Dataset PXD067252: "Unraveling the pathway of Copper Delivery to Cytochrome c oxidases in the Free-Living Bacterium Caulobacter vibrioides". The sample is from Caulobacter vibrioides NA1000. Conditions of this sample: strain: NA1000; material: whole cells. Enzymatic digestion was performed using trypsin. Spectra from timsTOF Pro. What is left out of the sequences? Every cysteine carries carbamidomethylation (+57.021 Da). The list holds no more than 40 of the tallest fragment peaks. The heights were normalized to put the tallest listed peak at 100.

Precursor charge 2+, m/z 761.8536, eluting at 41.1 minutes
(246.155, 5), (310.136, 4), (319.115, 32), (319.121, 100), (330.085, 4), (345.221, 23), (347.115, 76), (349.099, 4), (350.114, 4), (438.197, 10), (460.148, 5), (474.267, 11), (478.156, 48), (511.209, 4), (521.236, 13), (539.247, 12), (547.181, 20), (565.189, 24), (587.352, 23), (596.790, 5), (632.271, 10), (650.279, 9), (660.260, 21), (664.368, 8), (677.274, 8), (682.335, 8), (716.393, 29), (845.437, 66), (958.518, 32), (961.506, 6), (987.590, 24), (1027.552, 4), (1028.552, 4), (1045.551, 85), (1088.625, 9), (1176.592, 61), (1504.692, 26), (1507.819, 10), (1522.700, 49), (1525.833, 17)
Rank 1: CWMSIEELEVAR, probability 99%
Elemental formula: C65H103N17O21S2; Monoisotopic mass: 1521.6956 Da; Precursor mass error: -1.9 ppm; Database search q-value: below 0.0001; Species: Caulobacter vibrioides; Order taken from the database: C1-W2, A11-R12
Annotated peaks: [(246.155, "y2"), (319.121, "a2"), (345.221, "y3"), (347.115, "b2"), (460.148, "b3-H2O"), (474.267, "y4"), (478.156, "b3"), (547.181, "b4-H2O"), (565.189, "b4"), (587.352, "y5"), (660.260, "b5-H2O"), (716.393, "y6"), (845.437, "y7"), (958.518, "y8"), (1027.552, "y9-H2O"), (1028.552, "y9-H2O isotope"), (1045.551, "y9"), (1176.592, "y10"), (1522.700, "parent")]